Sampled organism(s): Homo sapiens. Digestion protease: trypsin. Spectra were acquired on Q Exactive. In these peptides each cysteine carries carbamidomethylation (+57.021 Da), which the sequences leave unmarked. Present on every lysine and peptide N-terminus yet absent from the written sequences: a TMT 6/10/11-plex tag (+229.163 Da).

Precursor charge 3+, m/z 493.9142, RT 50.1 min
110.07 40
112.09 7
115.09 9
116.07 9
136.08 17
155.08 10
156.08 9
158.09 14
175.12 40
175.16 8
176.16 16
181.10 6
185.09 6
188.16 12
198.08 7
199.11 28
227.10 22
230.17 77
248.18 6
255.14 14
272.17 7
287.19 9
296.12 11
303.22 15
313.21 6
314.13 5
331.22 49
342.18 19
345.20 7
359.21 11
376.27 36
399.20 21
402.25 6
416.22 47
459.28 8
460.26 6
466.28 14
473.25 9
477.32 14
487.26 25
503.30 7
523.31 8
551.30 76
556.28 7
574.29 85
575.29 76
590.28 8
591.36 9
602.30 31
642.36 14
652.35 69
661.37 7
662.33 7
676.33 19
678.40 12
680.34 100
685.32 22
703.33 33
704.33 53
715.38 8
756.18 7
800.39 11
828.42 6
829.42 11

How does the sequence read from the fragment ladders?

A precursor at m/z 493.9142 with charge 3+ means a neutral mass of 1478.721 Da.

The y ladder begins at 19.018 (water plus a proton) and is read from the C-terminus:
y1 175.12: +156.10 = R
y3 359.21: +184.09 = perhaps P + S (order unknown)
y4 416.22: +57.01 = G
y5 487.26: +71.04 = A
y6 574.29: +87.03 = S
y7 703.33: +129.04 = E
y8 800.39: +97.06 = P
From: last y ion; to: whole peptide (MH+); difference: 679.34 = an open gap

We read the b series from the N-terminus, starting from a proton (1.007):
b1 331.22: +330.21 = T with the terminal +229.16
b3 551.30: +220.08 = perhaps G + Y (order unknown)
b4 680.34: +129.04 = E

That gives T<gap 220.08>EPESAG<gap 184.09>R; these steps do not settle the rest.

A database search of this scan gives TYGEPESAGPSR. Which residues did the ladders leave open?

YG weighs 220.085, for the gap of 220.08.
PS weighs 184.085, for the gap of 184.09.
Whole peptide: calculated 1478.720 Da, measured 1478.721.

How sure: 98%
Peak assignments: 175.12 [y1], 359.21 [y3], 416.22 [y4], 487.26 [y5], 574.29 [y6], 703.33 [y7], 800.39 [y8], 331.22 [b1], 551.30 [b3], 680.34 [b4], 158.09 [y1-NH3], 342.18 [y3-NH3], 399.20 [y4-NH3], 556.28 [y6-H2O], 685.32 [y7-H2O], 662.33 [b4-H2O], 303.22 [a1], 466.28 [a2], 523.31 [a3], 652.35 [a4], 155.08 [internal GP], 185.09 [internal PS], 199.11 [internal EP-CO], 227.10 [internal EP], 296.12 [internal PES-H2O], 314.13 [internal PES], 112.09 [imm R-NH3], 136.08 [imm Y], 230.17 [whole tag]